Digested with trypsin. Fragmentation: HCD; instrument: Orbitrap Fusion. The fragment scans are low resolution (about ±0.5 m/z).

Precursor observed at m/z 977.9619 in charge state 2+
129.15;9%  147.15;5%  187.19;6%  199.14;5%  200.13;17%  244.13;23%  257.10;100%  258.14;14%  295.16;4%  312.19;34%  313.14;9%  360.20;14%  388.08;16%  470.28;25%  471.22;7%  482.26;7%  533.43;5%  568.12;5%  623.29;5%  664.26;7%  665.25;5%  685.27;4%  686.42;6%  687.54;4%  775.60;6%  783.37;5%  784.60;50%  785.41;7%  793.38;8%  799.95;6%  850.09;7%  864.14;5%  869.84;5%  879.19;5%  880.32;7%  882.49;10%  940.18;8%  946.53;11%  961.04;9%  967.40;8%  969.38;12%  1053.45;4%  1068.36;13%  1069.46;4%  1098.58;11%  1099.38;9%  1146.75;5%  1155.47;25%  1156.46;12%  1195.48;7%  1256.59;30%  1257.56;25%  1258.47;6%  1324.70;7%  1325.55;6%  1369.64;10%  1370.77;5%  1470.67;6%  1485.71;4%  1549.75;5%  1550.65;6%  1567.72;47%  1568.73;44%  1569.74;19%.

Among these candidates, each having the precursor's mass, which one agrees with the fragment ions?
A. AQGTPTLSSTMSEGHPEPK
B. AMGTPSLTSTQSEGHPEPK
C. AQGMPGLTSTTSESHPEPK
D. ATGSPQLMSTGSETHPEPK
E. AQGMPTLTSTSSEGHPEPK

E, that is, AQGMPTLTSTSSEGHPEPK. b and y ion matches: 10 for A, 7 for B, 11 for C, 4 for D and 21 for E.

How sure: confident
Annotation:
b3	257.10
y15^2+	784.60
y15	1567.72
y15 13C	1568.73
y12	1256.59
y4	470.28
y12 13C	1257.56
y11	1155.47
y2	244.13
b2	200.13
b4	388.08
a4	360.20
y10	1068.36
y11 13C	1156.46
y13	1369.64
y1-H2O	129.15
y7	793.38
y9	967.40
y8	880.32
y16^2+	850.09
y4 13C	471.22
y6	664.26
y14	1470.67
y15-NH3	1550.65
b8-NH3	783.37
y13 13C	1370.77
y15-H2O	1549.75
y1	147.15
b6-H2O	568.12
y13^2+	685.27
b15	1485.71
y10 13C	1069.46